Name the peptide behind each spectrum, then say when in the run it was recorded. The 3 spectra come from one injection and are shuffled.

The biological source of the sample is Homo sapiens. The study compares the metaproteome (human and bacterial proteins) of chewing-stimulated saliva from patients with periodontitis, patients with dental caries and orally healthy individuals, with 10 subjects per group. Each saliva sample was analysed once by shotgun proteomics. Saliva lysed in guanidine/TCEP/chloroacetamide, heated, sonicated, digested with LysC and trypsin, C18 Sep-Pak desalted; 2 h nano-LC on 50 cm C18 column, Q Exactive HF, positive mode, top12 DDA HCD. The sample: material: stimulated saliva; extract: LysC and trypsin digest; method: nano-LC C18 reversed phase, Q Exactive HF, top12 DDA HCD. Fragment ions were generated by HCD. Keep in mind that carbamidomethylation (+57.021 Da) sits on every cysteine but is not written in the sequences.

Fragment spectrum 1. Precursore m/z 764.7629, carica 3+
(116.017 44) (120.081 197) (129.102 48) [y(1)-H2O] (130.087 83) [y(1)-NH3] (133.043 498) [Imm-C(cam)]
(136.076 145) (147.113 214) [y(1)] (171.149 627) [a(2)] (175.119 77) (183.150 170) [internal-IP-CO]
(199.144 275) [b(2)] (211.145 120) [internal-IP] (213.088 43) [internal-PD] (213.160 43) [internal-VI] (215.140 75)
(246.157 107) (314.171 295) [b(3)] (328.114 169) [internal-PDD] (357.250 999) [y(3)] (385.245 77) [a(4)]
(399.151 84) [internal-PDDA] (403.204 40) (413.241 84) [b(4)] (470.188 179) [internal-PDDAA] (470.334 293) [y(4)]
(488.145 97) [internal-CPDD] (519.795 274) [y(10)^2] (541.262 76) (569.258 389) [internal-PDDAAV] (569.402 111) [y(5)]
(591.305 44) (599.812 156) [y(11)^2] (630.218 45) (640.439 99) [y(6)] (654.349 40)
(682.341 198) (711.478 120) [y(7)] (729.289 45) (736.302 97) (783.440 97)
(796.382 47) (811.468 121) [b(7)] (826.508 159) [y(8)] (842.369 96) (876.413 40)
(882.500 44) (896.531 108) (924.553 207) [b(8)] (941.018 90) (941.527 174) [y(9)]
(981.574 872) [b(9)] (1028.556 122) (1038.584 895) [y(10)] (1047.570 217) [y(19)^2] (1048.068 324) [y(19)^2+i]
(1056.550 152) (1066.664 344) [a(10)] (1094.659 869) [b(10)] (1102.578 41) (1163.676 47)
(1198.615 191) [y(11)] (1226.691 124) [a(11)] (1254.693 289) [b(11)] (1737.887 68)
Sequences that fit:
1. VVDVIRELGICPDDAAVIPIK 99%
RT (min): 139.7

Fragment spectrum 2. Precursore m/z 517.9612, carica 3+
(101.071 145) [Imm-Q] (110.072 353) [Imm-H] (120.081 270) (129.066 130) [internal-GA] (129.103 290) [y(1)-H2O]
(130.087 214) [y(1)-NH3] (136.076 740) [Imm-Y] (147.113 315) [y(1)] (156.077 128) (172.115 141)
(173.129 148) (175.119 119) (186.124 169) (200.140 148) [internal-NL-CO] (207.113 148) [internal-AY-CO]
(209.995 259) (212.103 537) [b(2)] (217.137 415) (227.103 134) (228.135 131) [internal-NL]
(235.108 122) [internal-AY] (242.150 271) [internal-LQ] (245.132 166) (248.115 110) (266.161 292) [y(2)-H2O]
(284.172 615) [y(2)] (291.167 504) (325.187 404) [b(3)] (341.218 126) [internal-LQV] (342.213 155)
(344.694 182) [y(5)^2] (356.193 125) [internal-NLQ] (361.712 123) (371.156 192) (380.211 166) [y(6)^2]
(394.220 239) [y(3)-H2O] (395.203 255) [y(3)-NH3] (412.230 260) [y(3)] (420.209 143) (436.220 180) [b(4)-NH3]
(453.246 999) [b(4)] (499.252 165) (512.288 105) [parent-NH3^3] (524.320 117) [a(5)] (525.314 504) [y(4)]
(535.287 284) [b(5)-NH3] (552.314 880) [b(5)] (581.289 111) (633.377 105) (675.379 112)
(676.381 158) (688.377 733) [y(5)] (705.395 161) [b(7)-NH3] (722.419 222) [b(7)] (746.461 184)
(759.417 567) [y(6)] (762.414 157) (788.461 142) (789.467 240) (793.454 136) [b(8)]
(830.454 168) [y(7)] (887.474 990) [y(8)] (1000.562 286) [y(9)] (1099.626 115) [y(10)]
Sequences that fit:
1. PNLQVLGAAYIQHK 99%
RT (min): 109.4

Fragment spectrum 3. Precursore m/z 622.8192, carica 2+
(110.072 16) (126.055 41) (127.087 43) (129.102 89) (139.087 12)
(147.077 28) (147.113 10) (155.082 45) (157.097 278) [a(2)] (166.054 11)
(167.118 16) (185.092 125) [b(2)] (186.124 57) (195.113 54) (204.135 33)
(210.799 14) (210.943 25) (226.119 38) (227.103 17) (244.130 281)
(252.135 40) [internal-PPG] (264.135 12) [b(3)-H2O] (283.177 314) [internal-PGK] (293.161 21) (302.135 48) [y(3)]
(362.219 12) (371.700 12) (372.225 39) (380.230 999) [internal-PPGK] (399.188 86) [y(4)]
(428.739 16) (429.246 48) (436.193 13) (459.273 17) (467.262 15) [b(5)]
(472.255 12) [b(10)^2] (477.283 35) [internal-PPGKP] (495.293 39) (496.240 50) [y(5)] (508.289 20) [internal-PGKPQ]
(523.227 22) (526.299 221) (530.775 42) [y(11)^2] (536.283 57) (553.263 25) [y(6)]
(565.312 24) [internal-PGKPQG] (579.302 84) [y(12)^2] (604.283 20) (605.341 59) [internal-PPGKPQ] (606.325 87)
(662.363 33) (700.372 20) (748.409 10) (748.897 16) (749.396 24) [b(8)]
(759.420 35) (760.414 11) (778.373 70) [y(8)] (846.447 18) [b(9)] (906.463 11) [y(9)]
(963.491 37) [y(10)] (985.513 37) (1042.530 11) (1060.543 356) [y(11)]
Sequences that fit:
1. SPPGKPQGPPPQ(deam)G 99%
RT (min): 40.3